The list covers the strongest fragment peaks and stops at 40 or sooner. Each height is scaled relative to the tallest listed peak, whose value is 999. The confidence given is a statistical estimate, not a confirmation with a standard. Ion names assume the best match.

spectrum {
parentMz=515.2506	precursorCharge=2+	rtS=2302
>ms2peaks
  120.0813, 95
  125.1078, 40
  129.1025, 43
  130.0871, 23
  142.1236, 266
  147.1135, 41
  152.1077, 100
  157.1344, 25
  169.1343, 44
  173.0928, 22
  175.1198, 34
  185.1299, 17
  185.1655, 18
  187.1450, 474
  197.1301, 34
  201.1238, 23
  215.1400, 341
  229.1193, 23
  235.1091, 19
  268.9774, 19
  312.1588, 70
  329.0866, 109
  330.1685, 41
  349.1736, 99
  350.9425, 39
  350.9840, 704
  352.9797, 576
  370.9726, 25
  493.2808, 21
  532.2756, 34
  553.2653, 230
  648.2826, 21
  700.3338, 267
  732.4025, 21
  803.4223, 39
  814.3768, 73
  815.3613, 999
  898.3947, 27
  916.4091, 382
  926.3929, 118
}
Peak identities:
147.1135	y1
349.1736	y3
553.2653	y5
700.3338	y6
815.3613	y7
916.4091	y8
215.1400	b2
330.1685	b3
129.1025	y1-H2O
130.0871	y1-NH3
898.3947	y8-H2O
197.1301	b2-H2O
312.1588	b3-H2O
187.1450	a2
235.1091	internal-FS
120.0813	F immonium
Best candidate: LTDFGFSN(deam)K
Conf.: 99%
Could also be: none
Mods: deamidation on N8
Chemical formula: C47H68N10O16
Calculated monoisotopic mass: 1028.4815 Da
Matched intensity: 57%
Bond coverage: 6 of 8
Species: Homo sapiens
Precursor neutral mass: 1028.487 Da

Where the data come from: Organism(s): Homo sapiens. The digestion used trypsin. Frag. method: HCD.